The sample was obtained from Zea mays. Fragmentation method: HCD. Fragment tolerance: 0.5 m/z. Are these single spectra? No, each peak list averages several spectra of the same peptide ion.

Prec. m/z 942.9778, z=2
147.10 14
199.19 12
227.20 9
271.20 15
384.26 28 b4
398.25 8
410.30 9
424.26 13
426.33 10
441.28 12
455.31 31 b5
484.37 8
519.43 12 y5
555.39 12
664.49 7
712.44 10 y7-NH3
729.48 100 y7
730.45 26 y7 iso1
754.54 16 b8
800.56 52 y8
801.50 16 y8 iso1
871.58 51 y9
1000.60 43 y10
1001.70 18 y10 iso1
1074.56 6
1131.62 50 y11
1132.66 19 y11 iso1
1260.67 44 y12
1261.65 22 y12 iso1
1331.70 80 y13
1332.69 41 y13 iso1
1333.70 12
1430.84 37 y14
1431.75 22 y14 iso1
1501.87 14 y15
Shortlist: {"AIQAAVAEMEAAPLAGSER": "99%"}
PTMs: none
Theoretical neutral mass: 1883.9411 Da
Share of listed intensity explained: 83%